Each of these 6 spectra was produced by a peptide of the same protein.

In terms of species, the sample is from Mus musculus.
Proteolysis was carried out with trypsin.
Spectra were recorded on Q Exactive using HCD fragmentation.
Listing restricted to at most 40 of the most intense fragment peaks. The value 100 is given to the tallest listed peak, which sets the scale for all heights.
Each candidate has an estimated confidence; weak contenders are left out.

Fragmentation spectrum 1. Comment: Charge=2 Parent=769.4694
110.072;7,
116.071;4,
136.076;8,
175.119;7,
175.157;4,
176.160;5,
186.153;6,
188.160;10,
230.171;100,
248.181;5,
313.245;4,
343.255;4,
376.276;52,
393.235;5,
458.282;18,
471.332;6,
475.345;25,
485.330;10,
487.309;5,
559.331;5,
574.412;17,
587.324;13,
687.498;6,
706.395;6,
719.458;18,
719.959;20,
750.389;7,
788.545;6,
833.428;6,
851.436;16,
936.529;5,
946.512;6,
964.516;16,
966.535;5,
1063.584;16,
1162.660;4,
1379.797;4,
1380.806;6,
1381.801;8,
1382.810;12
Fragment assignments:
376.276	y1
475.345	y2
574.412	y3
687.498	y4
788.545	y5
458.282	b1
587.324	b2
750.389	b3
851.436	b4
964.516	b5
1063.584	b6
1162.660	b7
833.428	b4-H2O
946.512	b5-H2O
559.331	a2
936.529	a5
136.076	immonium Y
230.171	intact tag
First choice: [TMT6plex]-K[Succinyl]EYTIVVK[TMT6plex]
Conf.: 90%

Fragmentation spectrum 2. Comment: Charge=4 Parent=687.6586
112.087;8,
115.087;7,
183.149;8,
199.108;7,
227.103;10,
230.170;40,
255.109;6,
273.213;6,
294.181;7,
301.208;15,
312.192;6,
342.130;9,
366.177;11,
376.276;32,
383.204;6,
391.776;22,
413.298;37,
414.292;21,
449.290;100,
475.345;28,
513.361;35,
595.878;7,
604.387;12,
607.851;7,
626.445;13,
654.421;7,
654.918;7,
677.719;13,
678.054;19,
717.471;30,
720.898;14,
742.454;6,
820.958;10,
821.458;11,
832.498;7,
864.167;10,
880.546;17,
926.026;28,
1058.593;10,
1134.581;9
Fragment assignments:
376.276	y1
475.345	y2
604.387	y3
717.471	y4
832.498	y5
1058.593	y7
607.851	y8++
720.898	y10++
820.958	y12++
926.026	y14++
301.208	b1
414.292	b2
513.361	b3
626.445	b4
391.776	b5++
449.290	b6++
654.421	b10++
677.719	b16+++
294.181	y3-NH3++
880.546	b6-NH3
595.878	b9-H2O++
273.213	a1
199.108	int(PE-CO)
227.103	int(PE)
312.192	int(PIT)
342.130	int(PED)
383.204	int(PER)
112.087	immonium R-NH3
230.170	intact tag
654.918	b10++ iso1
678.054	b16+++ iso1
821.458	y12++ iso1
First choice: [TMT6plex]-ALVIRDPITVPERPEDLEVK[TMT6plex]
Conf.: 99%

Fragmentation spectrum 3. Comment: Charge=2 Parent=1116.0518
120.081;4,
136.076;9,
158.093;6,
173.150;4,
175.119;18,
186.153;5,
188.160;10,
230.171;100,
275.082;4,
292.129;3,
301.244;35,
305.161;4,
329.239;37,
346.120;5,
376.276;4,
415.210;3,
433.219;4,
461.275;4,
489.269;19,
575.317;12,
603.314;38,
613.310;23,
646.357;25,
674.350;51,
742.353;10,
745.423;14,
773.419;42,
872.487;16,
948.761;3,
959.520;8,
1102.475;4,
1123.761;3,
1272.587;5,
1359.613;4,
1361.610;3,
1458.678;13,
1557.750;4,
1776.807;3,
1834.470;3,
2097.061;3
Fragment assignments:
175.119	y1
613.310	y4
742.353	y5
1102.475	y9
1272.587	y11
1359.613	y12
1458.678	y13
1557.750	y14
329.239	b1
489.269	b2
603.314	b3
674.350	b4
773.419	b5
872.487	b6
959.520	b7
158.093	y1-NH3
305.161	y2-NH3
433.219	y3-NH3
301.244	a1
461.275	a2
575.317	a3
646.357	a4
745.423	a5
275.082	int(C[Carbamidomethyl]N)
292.129	int(YQ)
346.120	int(C[Carbamidomethyl]NA)
120.081	immonium F
136.076	immonium Y
230.171	intact tag
First choice: [TMT6plex]-VC[Carbamidomethyl]NAVVSGLSSGQ[Deamidated]EYQFR
Conf.: 95%

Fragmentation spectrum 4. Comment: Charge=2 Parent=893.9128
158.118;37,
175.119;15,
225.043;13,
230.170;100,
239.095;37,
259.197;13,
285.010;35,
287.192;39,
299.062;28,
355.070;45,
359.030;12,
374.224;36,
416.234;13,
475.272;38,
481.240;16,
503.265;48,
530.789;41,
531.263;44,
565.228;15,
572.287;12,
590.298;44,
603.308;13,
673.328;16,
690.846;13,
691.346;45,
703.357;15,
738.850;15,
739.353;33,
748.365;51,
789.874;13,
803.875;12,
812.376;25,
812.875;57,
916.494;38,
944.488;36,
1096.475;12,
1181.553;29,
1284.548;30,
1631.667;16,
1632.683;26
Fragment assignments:
1096.475	y9
1284.548	y11
287.192	b1
374.224	b2
503.265	b3
590.298	b4
691.346	b5
748.365	b6
944.488	b8
738.850	b12++
565.228	y4-NH3
572.287	b4-H2O
673.328	b5-H2O
259.197	a1
475.272	a3
916.494	a8
230.170	intact tag
First choice: [TMT6plex]-GSESTGPVTC[Carbamidomethyl]RDEY
Conf.: 99%

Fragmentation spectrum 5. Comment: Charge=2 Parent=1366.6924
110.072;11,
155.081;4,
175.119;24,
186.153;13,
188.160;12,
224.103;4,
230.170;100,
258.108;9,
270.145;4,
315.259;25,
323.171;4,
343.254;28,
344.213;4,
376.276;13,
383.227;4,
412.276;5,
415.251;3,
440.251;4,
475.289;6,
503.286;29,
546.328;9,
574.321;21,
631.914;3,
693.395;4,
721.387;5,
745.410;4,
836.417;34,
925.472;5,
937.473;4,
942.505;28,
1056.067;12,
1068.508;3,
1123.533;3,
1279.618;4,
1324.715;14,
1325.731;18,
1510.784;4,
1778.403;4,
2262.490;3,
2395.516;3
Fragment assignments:
175.119	y1
942.505	y9
1324.715	y13
1510.784	y15
343.254	b1
503.286	b2
574.321	b3
721.387	b4
836.417	b5
937.473	b6
1123.533	b8
1279.618	b10
925.472	y9-NH3
315.259	a1
475.289	a2
546.328	a3
693.395	a4
155.081	int(PG)
258.108	int(QE)
270.145	int(PAT)
383.227	int(PATI)
440.251	int(PGSVV)
230.170	intact tag
First choice: [TMT6plex]-IC[Carbamidomethyl]AFN[Deamidated]TEGVGEPATIPGSVVAQER
Conf.: 99%

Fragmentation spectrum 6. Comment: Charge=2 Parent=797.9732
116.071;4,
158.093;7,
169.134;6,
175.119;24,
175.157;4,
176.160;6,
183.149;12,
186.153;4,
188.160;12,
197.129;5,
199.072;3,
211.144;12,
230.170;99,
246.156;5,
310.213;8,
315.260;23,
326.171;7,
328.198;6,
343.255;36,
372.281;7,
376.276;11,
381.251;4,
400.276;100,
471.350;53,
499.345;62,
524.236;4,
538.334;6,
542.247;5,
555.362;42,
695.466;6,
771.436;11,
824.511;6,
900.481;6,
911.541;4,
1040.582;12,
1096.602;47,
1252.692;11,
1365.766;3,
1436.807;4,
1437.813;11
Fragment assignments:
175.119	y1
246.156	y2
555.362	y5
771.436	y7
900.481	y8
1096.602	y10
1252.692	y12
343.255	b1
400.276	b2
499.345	b3
695.466	b5
824.511	b6
911.541	b7
1040.582	b8
158.093	y1-NH3
328.198	y3-NH3
538.334	y5-NH3
315.260	a1
372.281	a2
471.350	a3
169.134	int(VP-CO)
183.149	int(PI-CO)
197.129	int(VP)
211.144	int(PI)
310.213	int(PIV)
326.171	int(PVE)
381.251	int(PIVA)
542.247	int(PVESE)
230.170	intact tag
First choice: [TMT6plex]-LGVPVESEPIVAR
Conf.: 99%

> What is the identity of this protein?
Titin (Ttn, A2ASS6).